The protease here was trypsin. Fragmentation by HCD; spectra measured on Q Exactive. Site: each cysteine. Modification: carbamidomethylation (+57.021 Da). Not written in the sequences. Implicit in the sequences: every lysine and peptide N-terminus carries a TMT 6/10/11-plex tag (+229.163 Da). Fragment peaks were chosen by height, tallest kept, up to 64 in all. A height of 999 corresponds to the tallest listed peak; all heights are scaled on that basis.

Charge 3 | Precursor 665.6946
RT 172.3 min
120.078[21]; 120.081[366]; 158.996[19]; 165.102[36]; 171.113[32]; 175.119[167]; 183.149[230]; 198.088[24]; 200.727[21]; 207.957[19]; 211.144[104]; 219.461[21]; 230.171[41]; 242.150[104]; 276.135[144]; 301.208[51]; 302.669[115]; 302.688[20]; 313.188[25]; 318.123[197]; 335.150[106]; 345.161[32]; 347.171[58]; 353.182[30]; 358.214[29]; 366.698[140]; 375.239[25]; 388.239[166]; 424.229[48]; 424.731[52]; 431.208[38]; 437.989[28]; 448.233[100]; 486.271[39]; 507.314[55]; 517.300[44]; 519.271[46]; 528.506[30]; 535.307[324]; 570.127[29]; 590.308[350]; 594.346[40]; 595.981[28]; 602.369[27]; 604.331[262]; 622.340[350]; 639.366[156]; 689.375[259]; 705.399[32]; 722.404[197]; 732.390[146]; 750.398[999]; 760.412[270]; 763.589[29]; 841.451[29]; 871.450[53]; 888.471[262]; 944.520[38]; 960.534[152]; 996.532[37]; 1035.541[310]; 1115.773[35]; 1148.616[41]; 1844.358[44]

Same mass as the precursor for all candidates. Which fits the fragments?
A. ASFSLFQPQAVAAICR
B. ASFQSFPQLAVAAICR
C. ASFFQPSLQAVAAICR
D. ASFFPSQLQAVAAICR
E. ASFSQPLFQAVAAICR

ASFSQPLFQAVAAICR, choice E. In terms of matched b and y ions, the counts are 12 for A, 11 for B, 11 for C, 11 for D and 16 for E.

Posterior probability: 99%
Fragment ions: y1 = 175.119 | y2 = 335.150 | y3 = 448.233 | y4 = 519.271 | y5 = 590.308 | y6 = 689.375 | y7 = 760.412 | y8 = 888.471 | y9 = 1035.541 | y10 = 1148.616 | b1 = 301.208 | b2 = 388.239 | b3 = 535.307 | b4 = 622.340 | b5 = 750.398 | b7 = 960.534 | y2-NH3 = 318.123 | y3-NH3 = 431.208 | y8-NH3 = 871.450 | b3-H2O = 517.300 | b4-H2O = 604.331 | b5-H2O = 732.390 | a3 = 507.314 | a4 = 594.346 | a5 = 722.404 | int AV = 171.113 | int PL-CO = 183.149 | int PL = 211.144 | int AVA = 242.150 | int FQ = 276.135 | int AVAA = 313.188 | int AIC = 345.161 | int FQA = 347.171 | int PLF = 358.214 | int QPLF = 486.271 | imm F = 120.081 | tag ion = 230.171